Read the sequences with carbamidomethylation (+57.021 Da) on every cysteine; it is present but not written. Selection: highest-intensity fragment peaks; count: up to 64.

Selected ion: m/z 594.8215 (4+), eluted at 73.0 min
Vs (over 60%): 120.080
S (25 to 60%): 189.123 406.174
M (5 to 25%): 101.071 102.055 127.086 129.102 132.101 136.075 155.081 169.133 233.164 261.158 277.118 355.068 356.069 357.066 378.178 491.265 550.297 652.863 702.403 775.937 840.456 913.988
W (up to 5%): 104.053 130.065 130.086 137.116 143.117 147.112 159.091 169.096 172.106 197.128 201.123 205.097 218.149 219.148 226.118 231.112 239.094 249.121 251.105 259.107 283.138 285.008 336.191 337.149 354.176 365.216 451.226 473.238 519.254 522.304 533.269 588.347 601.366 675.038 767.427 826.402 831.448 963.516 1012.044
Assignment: GPQAPVFEFVEQLRKEGVFAK
ID confidence: 99%
Chemical formula: C111H170N28O30; Mass error: -2.9 ppm; Share of listed intensity explained: 60%; Organism: Homo sapiens
Peak assignments: {"imm(Q)": 101.071, "imm(E)": 102.055, "imm(F)": 120.080, "a(2)": 127.086, "y(1)-H2O": 129.102, "y(1)-NH3": 130.086, "y(1)": 147.112, "b(2)": 155.081, "AP internal": 169.096, "PV-CO internal": 169.133, "PV internal": 197.128, "y(2)-NH3": 201.123, "y(2)": 218.149, "PQ internal": 226.118, "FE-CO internal": 249.121, "FE-H2O internal": 259.107, "y(5)²⁺": 261.158, "FE internal": 277.118, "b(3)": 283.138, "b(4)-NH3": 337.149, "b(4)": 354.176, "y(3)": 365.216, "b(5)": 451.226, "PVFE internal": 473.238, "a(6)": 522.304, "b(6)-NH3": 533.269, "b(6)": 550.297, "y(10)²⁺": 588.347, "y(11)²⁺": 652.863, "y(17)³⁺": 675.038, "y(12)²⁺": 702.403, "y(13)-NH3²⁺": 767.427, "y(13)²⁺": 775.937, "b(8)": 826.402, "y(14)-H2O²⁺": 831.448, "y(14)²⁺": 840.456, "y(15)²⁺": 913.988, "y(16)²⁺": 963.516, "y(17)²⁺": 1012.044}

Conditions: This one is from Homo sapiens. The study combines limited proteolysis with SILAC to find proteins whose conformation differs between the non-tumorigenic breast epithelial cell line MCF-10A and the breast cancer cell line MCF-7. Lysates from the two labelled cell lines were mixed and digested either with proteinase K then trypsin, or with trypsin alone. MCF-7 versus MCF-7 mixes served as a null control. Experimental condition: material: cell lysate; method: SILAC, Q Exactive; silac pair: MCF-10A vs MCF-7. Fragmented using HCD.